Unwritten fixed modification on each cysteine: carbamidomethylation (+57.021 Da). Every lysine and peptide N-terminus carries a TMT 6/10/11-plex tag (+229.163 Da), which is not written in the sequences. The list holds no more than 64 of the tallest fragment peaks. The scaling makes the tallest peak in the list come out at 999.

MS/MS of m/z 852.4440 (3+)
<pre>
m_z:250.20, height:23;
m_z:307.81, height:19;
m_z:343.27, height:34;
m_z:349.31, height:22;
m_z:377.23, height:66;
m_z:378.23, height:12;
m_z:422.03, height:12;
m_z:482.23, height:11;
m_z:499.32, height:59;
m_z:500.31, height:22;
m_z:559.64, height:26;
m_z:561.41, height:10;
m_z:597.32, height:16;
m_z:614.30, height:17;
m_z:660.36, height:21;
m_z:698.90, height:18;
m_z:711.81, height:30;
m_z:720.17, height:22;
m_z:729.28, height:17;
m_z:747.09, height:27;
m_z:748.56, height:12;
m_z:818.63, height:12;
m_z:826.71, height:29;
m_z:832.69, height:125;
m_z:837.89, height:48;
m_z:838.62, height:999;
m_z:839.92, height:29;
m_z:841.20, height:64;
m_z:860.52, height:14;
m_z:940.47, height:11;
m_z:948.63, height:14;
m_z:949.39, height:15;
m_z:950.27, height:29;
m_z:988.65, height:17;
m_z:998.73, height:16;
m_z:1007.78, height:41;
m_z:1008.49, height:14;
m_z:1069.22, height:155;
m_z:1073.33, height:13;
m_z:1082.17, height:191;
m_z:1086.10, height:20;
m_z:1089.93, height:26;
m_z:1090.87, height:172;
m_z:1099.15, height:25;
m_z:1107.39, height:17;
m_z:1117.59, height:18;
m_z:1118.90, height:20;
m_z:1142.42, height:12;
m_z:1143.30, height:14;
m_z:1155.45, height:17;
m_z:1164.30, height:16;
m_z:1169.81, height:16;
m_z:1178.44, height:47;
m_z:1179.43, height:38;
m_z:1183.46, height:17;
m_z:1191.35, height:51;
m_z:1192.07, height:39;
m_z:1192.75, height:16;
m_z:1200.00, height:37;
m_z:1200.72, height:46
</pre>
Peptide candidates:
* FPSVSLQEASSFFQ(deam)RDRPAR [85%]
PTMs: deamidation on Q14
Elemental formula: C111[13C]4H176N31[15N]O34
Monoisotopic mass: 2554.3131 Da
Precursor mass error: -1.2 ppm
Source protein: Proline-rich protein 4 (PRR4, Q16378)
Residues: 107-126
Order not shown by the fragments: P2-V4, S5-E8, A9-D16, P18-A19
Marked peaks: 250.20: y4++; 343.27: y3+; 349.31: a1+; 377.23: b1+; 378.23: b1+ iso1; 499.32: y4+; 500.31: y4+ iso1; 660.36: b4+; 720.17: y12++; 832.69: a6+; 1089.93: y19++; 1191.35: b19++

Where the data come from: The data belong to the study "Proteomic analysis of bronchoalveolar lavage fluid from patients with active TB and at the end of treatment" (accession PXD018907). The sample was taken from Homo sapiens. Protein digestion was performed with trypsin. Setup: Orbitrap Fusion Lumos, CID. Fragment tolerance: 0.5 m/z.